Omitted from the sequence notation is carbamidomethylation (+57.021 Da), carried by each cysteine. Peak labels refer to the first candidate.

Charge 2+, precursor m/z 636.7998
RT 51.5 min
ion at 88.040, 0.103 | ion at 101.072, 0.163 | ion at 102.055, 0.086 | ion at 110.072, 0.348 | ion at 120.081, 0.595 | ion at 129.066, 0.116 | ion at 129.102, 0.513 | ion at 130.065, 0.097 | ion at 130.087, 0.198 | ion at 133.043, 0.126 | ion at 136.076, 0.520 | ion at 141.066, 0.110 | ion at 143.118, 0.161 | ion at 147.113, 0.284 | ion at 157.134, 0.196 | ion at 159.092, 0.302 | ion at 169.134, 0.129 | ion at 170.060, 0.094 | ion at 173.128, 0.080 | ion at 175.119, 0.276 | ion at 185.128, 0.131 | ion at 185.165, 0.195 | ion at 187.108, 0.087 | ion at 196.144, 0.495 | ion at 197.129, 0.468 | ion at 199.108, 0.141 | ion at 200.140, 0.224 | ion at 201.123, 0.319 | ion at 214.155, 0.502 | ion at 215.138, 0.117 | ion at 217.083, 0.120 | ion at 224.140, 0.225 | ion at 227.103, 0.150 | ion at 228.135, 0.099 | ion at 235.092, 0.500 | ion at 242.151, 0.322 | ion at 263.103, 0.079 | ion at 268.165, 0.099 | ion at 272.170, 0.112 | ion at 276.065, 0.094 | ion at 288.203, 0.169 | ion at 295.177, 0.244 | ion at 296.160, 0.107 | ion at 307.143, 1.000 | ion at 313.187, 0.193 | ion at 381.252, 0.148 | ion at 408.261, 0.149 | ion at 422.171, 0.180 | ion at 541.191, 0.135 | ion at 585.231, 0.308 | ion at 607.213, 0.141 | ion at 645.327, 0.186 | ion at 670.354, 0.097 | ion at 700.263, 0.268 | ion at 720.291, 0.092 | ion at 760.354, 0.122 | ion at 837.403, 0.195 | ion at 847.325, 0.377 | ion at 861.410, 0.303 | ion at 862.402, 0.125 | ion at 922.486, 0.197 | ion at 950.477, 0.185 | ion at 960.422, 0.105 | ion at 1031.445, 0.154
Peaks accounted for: 147.11 -> y1; 307.14 -> y2; 422.17 -> y3; 585.23 -> y4; 700.26 -> y5; 847.33 -> y6; 960.42 -> y7; 1031.45 -> y8; 242.15 -> b2; 313.19 -> b3; 129.10 -> y1-H2O; 130.09 -> y1-NH3; 224.14 -> b2-H2O; 295.18 -> b3-H2O; 296.16 -> b3-NH3; 408.26 -> b4-H2O; 670.35 -> b6-H2O; 101.07 -> a1; 214.16 -> a2; 157.13 -> internal LA-CO; 185.13 -> internal LA; 263.10 -> internal FD; 276.07 -> internal DC; 541.19 -> internal FDYD; 88.04 -> imm(D); 120.08 -> imm(F); 133.04 -> imm(C(cam)); 136.08 -> imm(Y)
Plausible peptides:
#1 QLAIFDYDCK	0.99
Chemical formula: C57H85N13O18S
Theoretical neutral mass: 1271.5856 Da
Matched intensity: 52%
Cleavages seen: 8 of 9
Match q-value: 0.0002
Protein's organism: Elysia crispata
Observed mass: 1271.585 Da
Stretches of unproven order: Q1-L2

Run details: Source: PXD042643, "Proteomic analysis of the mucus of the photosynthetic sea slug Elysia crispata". Sample from Elysia crispata. Experimental condition: material: mucus; time: adult. The protease here was trypsin. Acquisition details: instrument Q Exactive, fragmentation HCD.